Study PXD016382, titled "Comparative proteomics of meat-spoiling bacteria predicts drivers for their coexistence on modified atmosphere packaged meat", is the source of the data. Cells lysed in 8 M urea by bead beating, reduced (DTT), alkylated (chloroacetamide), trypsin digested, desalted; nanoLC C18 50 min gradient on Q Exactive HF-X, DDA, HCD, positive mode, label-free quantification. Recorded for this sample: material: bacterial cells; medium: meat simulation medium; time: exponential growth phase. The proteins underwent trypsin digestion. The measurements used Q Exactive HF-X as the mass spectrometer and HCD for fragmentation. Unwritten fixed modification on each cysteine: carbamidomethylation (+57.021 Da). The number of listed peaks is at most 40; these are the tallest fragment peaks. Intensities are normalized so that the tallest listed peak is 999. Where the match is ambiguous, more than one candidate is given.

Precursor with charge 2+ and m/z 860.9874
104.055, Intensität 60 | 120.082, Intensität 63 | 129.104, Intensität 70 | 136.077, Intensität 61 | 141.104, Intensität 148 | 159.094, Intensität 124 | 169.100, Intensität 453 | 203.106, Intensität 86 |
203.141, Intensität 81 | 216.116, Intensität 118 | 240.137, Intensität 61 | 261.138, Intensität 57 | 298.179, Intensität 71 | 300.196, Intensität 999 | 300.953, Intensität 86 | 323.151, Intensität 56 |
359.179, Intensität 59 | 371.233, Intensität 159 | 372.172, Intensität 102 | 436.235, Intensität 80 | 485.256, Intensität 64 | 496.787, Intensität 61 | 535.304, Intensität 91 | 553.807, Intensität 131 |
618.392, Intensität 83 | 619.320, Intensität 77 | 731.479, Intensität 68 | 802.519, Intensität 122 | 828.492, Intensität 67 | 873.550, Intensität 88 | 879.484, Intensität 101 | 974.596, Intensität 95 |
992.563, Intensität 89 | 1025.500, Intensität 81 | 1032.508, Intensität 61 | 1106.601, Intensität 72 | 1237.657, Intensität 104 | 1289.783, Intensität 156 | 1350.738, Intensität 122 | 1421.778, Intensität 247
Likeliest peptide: ANHIVSGTVINMLAPAL
Certainty: near certain, 99%
Mods: none
Calculated monoisotopic mass: 1719.9342 Da
Explained intensity: 64%
Cleavages seen: 10 of 16
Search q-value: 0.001
Neutral mass: 1719.960 Da
Peptide ends: one end was not made by the enzyme
Peak annotations: 104.055 -> immonium M; 141.104 -> int(AP-CO); 169.100 -> int(AP); 203.141 -> y2; 240.137 -> int(APA); 300.196 -> y3; 323.151 -> b3; 359.179 -> int(INM); 371.233 -> y4; 436.235 -> b4; 496.787 -> b10²⁺; 535.304 -> b5; 553.807 -> b11²⁺; 879.484 -> b9; 992.563 -> b10; 1106.601 -> b11; 1237.657 -> b12; 1350.738 -> b13; 1421.778 -> b14